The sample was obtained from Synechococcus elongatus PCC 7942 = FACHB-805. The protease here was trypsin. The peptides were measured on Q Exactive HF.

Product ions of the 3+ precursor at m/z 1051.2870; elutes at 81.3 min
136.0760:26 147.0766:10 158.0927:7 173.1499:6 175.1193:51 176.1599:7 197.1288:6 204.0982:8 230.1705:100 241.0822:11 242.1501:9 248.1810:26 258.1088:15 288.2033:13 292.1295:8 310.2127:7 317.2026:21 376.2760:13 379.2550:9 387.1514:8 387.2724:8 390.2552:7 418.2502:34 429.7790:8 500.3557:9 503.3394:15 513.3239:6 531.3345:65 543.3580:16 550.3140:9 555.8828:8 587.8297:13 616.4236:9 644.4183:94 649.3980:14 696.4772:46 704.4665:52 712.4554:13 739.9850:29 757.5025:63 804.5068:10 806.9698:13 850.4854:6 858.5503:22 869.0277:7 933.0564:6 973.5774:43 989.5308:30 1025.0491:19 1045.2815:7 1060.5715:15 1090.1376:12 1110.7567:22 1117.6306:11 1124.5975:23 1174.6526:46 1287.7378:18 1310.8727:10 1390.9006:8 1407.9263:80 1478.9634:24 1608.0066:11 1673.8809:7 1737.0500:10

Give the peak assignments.
175.1193 is y1 | 288.2033 is y2 | 387.2724 is y3 | 500.3557 is y4 | 696.4772 is y6 | 1110.7567 is y8 | 555.8828 is y8++ | 1310.8727 is y10 | 1407.9263 is y11 | 704.4665 is y11++ | 1478.9634 is y12 | 739.9850 is y12++ | 1608.0066 is y13 | 804.5068 is y13++ | 1737.0500 is y14 | 869.0277 is y14++ | 933.0564 is y15++ | 1090.1376 is y19++ | 317.2026 is b1 | 418.2502 is b2 | 531.3345 is b3 | 644.4183 is b4 | 757.5025 is b5 | 858.5503 is b6 | 973.5774 is b7 | 1117.6306 is b9 | 1174.6526 is b10 | 1287.7378 is b11 | 1673.8809 is b14 | 158.0927 is y1-NH3 | 1390.9006 is y11-NH3 | 513.3239 is b3-H2O | 390.2552 is a2 | 503.3394 is a3 | 616.4236 is a4 | 1045.2815 is parent-H2O+++ | 197.1288 is int(PV) | 242.1501 is int(LQ) | 258.1088 is int(QE) | 310.2127 is int(PVL) | 387.1514 is int(QEE) | 712.4554 is int(PSLGK[TMT6plex]) | 230.1705 is tag ion

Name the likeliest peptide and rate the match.
1) [TMT6plex]-STLLLTDSGGLQEEAPSLGK[TMT6plex]PVLVLR, confident

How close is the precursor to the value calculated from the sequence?
The mass error is +3.9 ppm, as the calculated m/z is 1051.2829.

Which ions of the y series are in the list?
y1, y2, y3, y4, y6, y8, y10, y11, y12, y13, y14, y15 and y19.